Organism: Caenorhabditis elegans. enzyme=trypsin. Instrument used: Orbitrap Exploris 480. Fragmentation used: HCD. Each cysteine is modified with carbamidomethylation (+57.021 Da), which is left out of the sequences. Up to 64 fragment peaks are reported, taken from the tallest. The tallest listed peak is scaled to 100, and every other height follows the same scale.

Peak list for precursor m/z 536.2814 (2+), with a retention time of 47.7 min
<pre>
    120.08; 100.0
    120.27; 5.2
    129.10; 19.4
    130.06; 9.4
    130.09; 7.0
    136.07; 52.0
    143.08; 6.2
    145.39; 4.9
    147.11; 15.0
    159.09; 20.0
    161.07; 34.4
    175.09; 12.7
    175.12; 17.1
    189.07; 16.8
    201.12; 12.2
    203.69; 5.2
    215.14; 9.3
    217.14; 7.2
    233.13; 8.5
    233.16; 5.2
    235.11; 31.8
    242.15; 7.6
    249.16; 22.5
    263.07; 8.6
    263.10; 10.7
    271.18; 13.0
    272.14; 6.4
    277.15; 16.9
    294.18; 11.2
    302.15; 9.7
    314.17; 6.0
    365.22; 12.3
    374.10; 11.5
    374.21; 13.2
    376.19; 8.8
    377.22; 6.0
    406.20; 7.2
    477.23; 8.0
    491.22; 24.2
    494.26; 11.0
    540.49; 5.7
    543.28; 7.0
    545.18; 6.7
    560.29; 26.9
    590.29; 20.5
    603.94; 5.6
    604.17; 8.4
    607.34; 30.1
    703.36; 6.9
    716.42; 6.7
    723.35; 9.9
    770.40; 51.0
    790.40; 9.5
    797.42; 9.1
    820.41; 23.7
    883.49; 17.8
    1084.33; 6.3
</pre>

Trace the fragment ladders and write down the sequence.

Charge 2+ and m/z 536.2814 put the neutral mass of the precursor at 1070.548 Da.

The y ions, taken from the C-terminus, build up from water plus a proton (19.018):
y1 147.11: +128.09 = K
y2 294.18: +147.07 = F
y3 365.22: +71.04 = A
y4 494.26: +129.04 = E
y5 607.34: +113.08 = L/I
y6 770.40: +163.06 = Y
y7 883.49: +113.09 = L/I
Taking the last y ion from MH+ leaves 188.07 = possibly G + M, or S + T (order not shown)

b series, read from the N-terminus, starting from a proton (1.007):
b2 189.07: +188.06 = possibly G + M, or S + T (order not shown)
b3 302.15: +113.08 = L/I

Combined: [188.06 Da]LYLEAFK. These steps give only the mass of each gap. Each L may be isoleucine.

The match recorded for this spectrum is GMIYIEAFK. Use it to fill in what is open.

- GM: calculated 188.062, observed 188.06
Whole peptide: calculated 1070.547 Da, measured 1070.548.

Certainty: 99%
Explained peaks:
mz,ion
120.08,imm(F)
136.07,imm(Y)
770.40,y6+
161.07,a2+
607.34,y5+
129.10,y1-H2O+
883.49,y7+
277.15,y2-NH3+
189.07,b2+
147.11,y1+
365.22,y3+
294.18,y2+
494.26,y4+
302.15,b3+
477.23,y4-NH3+
406.20,internal YIE
130.09,y1-NH3+
314.17,internal IEA